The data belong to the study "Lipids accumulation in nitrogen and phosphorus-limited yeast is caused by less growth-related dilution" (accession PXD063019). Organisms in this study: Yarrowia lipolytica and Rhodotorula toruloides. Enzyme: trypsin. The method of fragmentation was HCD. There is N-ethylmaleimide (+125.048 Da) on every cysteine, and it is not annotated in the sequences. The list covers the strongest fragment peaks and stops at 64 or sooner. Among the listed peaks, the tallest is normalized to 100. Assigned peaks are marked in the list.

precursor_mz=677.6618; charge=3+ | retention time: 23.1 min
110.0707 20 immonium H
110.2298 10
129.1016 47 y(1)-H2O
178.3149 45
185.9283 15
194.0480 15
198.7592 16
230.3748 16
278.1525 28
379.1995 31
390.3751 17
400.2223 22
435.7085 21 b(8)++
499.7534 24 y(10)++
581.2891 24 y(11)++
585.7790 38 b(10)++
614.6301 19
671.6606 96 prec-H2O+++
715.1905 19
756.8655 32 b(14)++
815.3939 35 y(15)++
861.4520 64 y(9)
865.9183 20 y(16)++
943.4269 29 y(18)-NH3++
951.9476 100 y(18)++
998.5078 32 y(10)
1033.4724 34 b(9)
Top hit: KGDTVTMHYHGTLASNGNK
Certainty: 90%
Alternative assignments: none close
Modifications: none
Theoretical neutral mass: 2029.9640 Da
Intensity explained: 71%
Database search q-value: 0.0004
Residues the ladder does not order: G2-D3, V5-H8, G11-A14, S15-K19